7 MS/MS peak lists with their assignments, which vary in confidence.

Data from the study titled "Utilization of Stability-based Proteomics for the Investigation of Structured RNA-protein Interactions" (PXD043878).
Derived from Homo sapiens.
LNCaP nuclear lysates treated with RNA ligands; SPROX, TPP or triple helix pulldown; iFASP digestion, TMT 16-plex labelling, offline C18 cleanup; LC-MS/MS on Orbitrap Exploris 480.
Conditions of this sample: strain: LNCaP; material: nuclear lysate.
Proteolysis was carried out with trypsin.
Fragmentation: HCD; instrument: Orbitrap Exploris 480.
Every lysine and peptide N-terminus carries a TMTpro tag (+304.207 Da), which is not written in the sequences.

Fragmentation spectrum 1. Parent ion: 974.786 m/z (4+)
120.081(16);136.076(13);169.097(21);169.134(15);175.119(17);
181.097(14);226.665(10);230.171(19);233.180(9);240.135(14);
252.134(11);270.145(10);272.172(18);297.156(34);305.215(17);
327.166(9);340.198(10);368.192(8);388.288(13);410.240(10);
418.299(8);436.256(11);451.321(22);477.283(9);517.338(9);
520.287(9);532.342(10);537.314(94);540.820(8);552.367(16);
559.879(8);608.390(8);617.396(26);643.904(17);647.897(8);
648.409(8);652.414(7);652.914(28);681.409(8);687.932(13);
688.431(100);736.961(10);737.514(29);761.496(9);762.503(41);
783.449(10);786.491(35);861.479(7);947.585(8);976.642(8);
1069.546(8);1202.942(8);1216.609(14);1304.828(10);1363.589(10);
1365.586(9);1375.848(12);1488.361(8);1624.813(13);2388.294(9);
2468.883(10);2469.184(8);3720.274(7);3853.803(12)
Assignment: KPAAGLSAAPVPTAPAAGAPLM(ox)DFGNDFVPPAPR
Estimated probability: 90%
Not ruled out: -
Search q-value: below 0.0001
Protein match: Reticulon-4 (RTN4, Q9NQC3)
Peak annotations: 120.081: immonium F, 169.097: internal-PA, 175.119: y1, 240.135: internal-PAA, 252.134: internal-PTA-H2O, 270.145: internal-PTA, 272.172: y2, 297.156: internal-PAAG, 305.215: cleaved tag, 327.166: internal-SAAP, 368.192: internal-PAAGA, 410.240: internal-PAAGL, 517.338: b5^2, 520.287: y5-NH3, 537.314: y5, 608.390: b7-H2O^2, 617.396: b7^2, 643.904: b8-H2O^2, 652.914: b8^2, 688.431: b9^2, 736.961: b10^2, 737.514: b1, 783.449: y7, 786.491: b11^2, 976.642: b4, 1069.546: y10, 1216.609: y11, 1304.828: b8, 1375.848: b9, 1624.813: y15-CH4SO

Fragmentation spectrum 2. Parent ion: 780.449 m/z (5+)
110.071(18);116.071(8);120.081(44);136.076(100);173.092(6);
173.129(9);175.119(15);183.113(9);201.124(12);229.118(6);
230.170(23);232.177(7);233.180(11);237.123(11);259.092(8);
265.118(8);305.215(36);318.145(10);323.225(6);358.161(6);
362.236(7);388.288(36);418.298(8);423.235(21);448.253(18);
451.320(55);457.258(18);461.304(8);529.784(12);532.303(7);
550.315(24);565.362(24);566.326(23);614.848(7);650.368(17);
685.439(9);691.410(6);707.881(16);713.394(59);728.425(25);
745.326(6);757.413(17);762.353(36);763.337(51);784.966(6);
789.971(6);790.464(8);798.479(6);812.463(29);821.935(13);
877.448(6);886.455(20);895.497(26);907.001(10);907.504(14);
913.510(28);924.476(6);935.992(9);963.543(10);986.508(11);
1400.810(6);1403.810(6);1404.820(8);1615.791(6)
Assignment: GSTPYGGVKLEDLIVKDGLTDVYNK
Estimated probability: 90%
Not ruled out: -
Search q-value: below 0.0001
Protein match: Acetyl-CoA acetyltransferase, mitochondrial (ACAT1, P24752)
Peak annotations: 136.076: immonium Y, 305.215: cleaved tag, 318.145: internal-PYG, 358.161: internal-LED, 362.236: b1, 451.320: y1, 532.303: b3-H2O, 550.315: b3, 565.362: y2, 728.425: y3, 784.966: b10^2, 790.464: internal-KLED, 907.001: b12^2, 907.504: b12^2 M+1, 924.476: b7, 963.543: b13^2

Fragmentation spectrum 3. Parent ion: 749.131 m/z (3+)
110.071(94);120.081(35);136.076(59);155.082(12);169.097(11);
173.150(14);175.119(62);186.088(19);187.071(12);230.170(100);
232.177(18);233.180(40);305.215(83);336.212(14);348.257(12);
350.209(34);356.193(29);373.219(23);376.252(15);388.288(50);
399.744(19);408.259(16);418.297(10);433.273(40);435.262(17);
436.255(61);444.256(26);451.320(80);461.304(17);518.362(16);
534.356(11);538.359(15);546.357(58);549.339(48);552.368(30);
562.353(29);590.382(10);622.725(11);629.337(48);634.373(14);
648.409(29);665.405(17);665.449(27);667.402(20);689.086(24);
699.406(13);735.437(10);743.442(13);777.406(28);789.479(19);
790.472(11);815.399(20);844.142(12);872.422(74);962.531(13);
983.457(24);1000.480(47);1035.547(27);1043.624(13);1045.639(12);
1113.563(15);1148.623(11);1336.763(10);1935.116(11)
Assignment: MLVSGAGDIKLTK
Estimated probability: 99%
Not ruled out: -
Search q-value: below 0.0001
Peak annotations: 186.088: internal-GAG, 305.215: cleaved tag, 408.259: a1, 436.255: b1, 451.320: y1, 534.356: y2-H2O, 549.339: b2, 552.368: y2, 648.409: b3, 665.449: y3, 735.437: b4, 1035.547: b8, 1148.623: b9

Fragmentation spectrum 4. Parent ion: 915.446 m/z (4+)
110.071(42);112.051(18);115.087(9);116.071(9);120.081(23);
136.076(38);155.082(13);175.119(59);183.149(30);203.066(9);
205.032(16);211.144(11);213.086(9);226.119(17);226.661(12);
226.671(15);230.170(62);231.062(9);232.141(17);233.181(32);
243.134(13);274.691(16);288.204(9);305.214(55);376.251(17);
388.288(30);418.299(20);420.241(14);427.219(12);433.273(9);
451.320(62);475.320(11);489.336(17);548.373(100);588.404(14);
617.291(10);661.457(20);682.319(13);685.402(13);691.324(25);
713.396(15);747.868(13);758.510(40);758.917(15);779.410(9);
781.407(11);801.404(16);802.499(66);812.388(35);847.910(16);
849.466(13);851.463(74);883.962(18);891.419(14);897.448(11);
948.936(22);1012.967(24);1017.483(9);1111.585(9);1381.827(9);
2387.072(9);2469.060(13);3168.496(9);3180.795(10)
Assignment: TREEEEDSTIEASDQVSDDTVEMPLPK
Estimated probability: 90%
Not ruled out: -
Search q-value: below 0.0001
Protein match: Nucleoprotein TPR (TPR, P12270)
Peak annotations: 274.691: y2^2, 305.214: cleaved tag, 451.320: y1, 548.373: y2, 661.457: y3, 682.319: b9-H2O^2, 691.324: b9^2, 747.868: b10^2, 758.510: y4, 812.388: b11^2, 847.910: b12^2, 891.419: b13^2, 948.936: b14^2, 1012.967: b15^2

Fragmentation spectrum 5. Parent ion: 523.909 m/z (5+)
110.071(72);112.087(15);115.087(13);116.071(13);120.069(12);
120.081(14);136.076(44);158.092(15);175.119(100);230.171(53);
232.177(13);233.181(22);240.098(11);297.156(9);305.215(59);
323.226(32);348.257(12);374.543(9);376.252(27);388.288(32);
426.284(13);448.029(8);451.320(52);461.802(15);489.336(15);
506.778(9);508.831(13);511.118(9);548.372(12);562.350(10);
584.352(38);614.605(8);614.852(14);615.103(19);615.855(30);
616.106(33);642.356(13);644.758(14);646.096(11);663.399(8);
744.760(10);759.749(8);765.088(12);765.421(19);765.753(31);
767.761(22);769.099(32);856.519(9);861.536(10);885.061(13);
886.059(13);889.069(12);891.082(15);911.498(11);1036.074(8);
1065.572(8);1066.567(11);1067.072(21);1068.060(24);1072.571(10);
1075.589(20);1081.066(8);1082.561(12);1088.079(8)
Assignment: GKGAYQDRDKPAQIR
Estimated probability: 90%
Not ruled out: -
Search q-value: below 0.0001
Protein match: T-complex protein 1 subunit delta (CCT4, P50991)
Peak annotations: 112.087: immonium R-NH3, 136.076: immonium Y, 158.092: y1-NH3, 175.119: y1, 305.215: cleaved tag, 426.284: b3^2, 461.802: b4^2, 508.831: y6^2, 584.352: y5, 911.498: y13^2

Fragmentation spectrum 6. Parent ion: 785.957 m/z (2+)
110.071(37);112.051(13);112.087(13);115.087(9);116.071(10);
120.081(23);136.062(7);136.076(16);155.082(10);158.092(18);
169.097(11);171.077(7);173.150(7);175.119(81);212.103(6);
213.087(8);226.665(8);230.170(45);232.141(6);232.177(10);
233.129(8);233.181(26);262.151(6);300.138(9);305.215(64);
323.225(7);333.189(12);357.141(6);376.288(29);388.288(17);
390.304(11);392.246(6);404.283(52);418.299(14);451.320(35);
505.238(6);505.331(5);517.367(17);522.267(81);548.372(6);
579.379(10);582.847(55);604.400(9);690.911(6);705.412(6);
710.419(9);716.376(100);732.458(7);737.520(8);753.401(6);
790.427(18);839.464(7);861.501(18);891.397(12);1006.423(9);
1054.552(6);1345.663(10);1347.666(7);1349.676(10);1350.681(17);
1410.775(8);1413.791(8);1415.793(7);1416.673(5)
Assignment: VLSQEMQK
Estimated probability: 99%
Not ruled out: -
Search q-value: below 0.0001
Protein match: N-alpha-acetyltransferase 16, NatA auxiliary subunit (NAA16, Q6N069)
Peak annotations: 305.215: cleaved tag, 376.288: a1, 404.283: b1, 451.320: y1, 517.367: b2, 579.379: y2, 604.400: b3, 710.419: y3, 732.458: b4, 839.464: y4, 861.501: b5, 1054.552: y6

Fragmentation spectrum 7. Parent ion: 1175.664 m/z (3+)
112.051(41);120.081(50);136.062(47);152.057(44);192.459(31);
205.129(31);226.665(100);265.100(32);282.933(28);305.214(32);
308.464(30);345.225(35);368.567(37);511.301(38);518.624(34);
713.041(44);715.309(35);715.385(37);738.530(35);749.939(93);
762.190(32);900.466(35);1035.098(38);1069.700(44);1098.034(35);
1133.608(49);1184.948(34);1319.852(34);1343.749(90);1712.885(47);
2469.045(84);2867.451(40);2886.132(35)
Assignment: VRGPDAAPFLLGLLTNELPLPSPAAAGAPPAAR
Estimated probability: 60%
Not ruled out: -
Peak annotations: 120.081: immonium F, 305.214: cleaved tag, 511.301: y5, 749.939: b12^2, 1035.098: b17^2, 1133.608: y13, 1343.749: y15